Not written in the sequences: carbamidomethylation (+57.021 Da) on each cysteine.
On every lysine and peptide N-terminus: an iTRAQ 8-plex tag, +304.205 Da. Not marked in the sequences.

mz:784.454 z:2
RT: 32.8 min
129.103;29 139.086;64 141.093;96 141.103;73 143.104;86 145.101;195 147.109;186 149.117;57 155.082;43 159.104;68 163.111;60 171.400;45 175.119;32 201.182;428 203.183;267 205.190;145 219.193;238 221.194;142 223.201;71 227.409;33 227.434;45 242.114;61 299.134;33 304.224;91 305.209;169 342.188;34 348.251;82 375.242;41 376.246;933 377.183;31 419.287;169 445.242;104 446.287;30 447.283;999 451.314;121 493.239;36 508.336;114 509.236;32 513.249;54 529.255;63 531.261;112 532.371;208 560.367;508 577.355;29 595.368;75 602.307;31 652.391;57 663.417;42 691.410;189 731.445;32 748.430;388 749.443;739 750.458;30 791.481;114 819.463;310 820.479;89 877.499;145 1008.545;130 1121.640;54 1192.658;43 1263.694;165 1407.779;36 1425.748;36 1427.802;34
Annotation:
155.082	int(PG)
299.134	int(PGSG)
305.209	tag ion
348.251	a1
376.246	b1
419.287	a2
447.283	b2
451.314	y1
508.336	y2
532.371	a3
560.367	b3
577.355	y3-18
595.368	y3
652.391	y4
663.417	a4
691.410	b4
748.430	b5
749.443	y5
819.463	b6
820.479	y6
877.499	y7
1008.545	y8
1192.658	y10
Peptide: AAIMGAPGSGK
Conf.: 0.99
Modifications: only the fixed ones; Elemental formula: C54[13C]14H118N18[15N]2O19S; Theoretical neutral mass: 1566.9013 Da; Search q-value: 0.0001; Neutral mass: 1566.893 Da; Residues the ladder does not order: none

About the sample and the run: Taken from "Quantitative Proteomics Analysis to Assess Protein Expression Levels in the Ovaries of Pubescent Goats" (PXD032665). The sample derives from Capra hircus. Recorded for this sample: strain: Anhui white goat; material: ovary; itraq mix: prepubertal and pubertal ovaries. Digestion enzyme: trypsin. The instrument was Q Exactive HF.